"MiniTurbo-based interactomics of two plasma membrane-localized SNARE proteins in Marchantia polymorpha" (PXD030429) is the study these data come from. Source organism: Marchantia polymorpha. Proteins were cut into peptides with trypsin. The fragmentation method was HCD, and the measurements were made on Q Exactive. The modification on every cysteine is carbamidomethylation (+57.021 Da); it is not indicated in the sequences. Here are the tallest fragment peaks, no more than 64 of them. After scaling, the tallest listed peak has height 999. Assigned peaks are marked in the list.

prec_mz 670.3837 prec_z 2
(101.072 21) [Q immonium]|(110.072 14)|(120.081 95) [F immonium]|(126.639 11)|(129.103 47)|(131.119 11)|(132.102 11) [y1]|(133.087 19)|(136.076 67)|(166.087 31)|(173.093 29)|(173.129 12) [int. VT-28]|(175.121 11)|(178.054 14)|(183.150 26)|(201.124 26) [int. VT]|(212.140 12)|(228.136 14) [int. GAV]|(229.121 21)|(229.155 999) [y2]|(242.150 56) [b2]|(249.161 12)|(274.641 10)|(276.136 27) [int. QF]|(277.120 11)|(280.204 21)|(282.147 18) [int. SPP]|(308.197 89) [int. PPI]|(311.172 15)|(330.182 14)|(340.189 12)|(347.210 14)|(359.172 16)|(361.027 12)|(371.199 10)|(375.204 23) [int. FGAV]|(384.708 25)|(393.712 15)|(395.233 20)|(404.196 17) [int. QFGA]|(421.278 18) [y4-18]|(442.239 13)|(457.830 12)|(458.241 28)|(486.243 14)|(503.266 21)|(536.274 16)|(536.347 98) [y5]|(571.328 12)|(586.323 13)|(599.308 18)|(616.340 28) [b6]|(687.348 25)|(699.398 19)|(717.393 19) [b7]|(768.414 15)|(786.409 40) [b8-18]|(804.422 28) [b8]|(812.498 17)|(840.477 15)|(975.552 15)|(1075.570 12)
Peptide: IQFGAVTSPPIPL
Assignment confidence: 0.99
Alternatives: none
Modifications: none
Molecular formula: C64H102N14O17
Monoisotopic mass: 1338.7547 Da
Backbone bonds with an ion: 6 of 12
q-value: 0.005
Peptide ends: one end was not made by the enzyme